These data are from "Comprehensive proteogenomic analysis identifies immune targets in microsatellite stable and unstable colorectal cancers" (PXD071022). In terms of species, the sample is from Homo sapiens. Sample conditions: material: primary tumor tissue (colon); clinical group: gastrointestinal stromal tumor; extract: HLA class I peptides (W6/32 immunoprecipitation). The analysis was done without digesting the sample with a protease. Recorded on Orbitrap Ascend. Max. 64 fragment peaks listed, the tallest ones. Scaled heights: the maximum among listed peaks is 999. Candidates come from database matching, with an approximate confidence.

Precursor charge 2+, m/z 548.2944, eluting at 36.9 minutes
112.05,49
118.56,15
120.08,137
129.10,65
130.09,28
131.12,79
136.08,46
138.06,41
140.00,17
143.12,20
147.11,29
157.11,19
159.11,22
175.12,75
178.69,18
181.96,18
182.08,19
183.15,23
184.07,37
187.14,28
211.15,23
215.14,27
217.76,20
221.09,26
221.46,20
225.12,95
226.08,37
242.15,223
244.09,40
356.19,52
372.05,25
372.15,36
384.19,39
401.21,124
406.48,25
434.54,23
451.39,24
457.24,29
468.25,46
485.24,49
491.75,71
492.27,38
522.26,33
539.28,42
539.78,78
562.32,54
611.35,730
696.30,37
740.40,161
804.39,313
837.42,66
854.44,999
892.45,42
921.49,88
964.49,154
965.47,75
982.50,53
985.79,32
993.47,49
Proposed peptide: LQNEPLPER, 0.50 or LQNEPIPER, 0.50
The sequence fits with Ile and with Leu.
Explained peaks (top candidate):
y1-H2O 157.11
y1 175.12
internal-PL-CO 183.15
internal-PL 211.15
b2-NH3 225.12
internal-NE-H2O 226.08
b2 242.15
internal-NE 244.09
b3 356.19
internal-QNE 372.15
y3-NH3 384.19
y3 401.21
a4 457.24
b4 485.24
y8++ 491.75
parent-NH3++ 539.78
y5 611.35
y6 740.40
y7-NH3 837.42
y7 854.44
y8-H2O 964.49
y8-NH3 965.47
y8 982.50